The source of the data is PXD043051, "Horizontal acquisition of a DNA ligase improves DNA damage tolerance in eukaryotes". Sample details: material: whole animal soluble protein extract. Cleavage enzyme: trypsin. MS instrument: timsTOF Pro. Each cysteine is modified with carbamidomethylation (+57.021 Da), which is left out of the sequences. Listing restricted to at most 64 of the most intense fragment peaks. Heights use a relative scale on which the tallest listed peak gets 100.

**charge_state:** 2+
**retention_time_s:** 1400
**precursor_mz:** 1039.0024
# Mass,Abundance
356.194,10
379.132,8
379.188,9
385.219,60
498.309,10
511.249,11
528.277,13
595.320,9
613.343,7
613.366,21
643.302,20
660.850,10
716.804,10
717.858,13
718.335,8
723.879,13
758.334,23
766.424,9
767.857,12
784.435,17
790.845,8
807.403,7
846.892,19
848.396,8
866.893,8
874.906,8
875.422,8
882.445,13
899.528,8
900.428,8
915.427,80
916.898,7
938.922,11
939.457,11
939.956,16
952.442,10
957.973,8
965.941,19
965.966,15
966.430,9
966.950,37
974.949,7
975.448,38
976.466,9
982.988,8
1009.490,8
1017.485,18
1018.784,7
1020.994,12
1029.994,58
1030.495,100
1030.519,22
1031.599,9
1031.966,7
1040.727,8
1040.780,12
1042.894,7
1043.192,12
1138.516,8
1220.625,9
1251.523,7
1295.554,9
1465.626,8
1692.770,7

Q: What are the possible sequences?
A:
1. SLQAQDDTYRDTANIHTK (near certain)

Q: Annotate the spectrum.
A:
385.219	y3
498.309	y4
511.249	b5-NH3
528.277	b5
595.320	y5-NH3
643.302	b6
717.858	y12 2+
758.334	b7
766.424	y7-H2O
784.435	y7
846.892	b15 2+
874.906	y15 2+
882.445	y8-NH3
915.427	b16 2+
965.941	b17 2+
1029.994	precursor-H2O 2+
1030.495	precursor-NH3 2+
1692.770	b15

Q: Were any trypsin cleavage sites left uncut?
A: It contains 1, located after R10.

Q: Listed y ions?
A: y3, y4, y7, y12 and y15.

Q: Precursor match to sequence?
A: The error is +1.5 ppm relative to the theoretical m/z of 1039.0009.